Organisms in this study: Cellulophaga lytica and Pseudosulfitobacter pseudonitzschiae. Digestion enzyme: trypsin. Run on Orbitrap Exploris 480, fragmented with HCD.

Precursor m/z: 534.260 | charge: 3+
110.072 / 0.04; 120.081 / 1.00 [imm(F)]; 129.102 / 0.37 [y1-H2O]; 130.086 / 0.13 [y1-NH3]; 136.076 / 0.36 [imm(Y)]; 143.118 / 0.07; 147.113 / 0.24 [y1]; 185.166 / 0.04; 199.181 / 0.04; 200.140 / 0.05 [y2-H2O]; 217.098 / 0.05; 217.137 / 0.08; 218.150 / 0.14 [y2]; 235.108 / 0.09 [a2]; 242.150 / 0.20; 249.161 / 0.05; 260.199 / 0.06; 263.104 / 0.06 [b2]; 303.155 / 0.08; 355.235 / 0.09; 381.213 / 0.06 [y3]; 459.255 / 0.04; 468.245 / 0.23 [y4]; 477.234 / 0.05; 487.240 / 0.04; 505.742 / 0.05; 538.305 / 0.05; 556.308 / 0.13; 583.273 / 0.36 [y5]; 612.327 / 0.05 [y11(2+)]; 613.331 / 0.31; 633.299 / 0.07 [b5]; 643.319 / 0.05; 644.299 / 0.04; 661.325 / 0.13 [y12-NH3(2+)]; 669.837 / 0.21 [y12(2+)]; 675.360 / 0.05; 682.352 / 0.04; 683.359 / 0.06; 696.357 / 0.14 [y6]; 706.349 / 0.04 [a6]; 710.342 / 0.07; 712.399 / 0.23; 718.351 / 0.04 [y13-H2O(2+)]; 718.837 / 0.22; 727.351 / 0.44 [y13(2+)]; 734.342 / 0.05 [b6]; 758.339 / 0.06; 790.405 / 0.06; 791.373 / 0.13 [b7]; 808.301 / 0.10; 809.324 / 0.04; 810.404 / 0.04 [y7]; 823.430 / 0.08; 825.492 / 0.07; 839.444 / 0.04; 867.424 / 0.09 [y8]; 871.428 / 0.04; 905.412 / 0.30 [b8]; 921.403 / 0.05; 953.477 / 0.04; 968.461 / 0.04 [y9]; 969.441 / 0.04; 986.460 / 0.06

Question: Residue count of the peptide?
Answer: Residue count: 14.

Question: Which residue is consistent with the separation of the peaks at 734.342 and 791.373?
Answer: The match is glycine (G): gap 57.031, residue mass 57.021.

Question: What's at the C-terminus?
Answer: Lysine, written K.

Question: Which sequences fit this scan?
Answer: FDDRVTGNLDSYAK, very high, 99%
Looks chimeric with: GALLVGPPGTGK (2+), giving b3 242.150; b4 355.235; y5 459.255; y6 556.308; y7 613.331; y8 712.399